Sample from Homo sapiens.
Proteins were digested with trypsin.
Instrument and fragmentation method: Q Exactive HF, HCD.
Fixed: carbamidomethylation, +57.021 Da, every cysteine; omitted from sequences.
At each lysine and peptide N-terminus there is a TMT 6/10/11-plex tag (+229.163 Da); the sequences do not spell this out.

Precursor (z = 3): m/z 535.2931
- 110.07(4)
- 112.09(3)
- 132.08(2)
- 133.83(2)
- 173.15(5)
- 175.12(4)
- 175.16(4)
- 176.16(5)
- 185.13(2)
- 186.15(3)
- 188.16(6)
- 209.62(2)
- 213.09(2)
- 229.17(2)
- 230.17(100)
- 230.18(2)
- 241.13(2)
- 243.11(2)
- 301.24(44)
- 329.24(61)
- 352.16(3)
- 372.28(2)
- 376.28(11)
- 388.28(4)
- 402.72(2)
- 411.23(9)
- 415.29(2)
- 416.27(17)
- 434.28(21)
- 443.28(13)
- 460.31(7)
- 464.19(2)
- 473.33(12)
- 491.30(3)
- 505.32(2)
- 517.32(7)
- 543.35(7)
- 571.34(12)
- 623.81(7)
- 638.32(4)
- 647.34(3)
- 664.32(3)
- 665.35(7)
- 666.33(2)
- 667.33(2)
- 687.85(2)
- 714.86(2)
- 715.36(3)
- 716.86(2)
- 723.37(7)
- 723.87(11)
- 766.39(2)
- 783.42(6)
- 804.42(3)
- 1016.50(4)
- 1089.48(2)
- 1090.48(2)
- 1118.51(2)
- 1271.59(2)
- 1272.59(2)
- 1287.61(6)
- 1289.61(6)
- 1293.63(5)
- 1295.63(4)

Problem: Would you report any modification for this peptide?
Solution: None to report.

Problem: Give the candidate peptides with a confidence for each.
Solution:
1. VNQPDRECK: 0.99

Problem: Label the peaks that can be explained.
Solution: immonium R-NH3 (112.09) | intact tag (230.17) | a1 (301.24) | b1 (329.24) | y1 (376.28) | y4-NH3++ (402.72) | y4++ (411.23) | a2 (415.29) | b2 (443.28) | a3 (543.35) | b3 (571.34) | y8++ (638.32) | y3-H2O (647.34) | y3 (665.35) | b5-NH3 (766.39) | b5 (783.42) | y4-NH3 (804.42) | y6-NH3 (1016.50)

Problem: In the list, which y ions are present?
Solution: y1, y3, y4 and y8.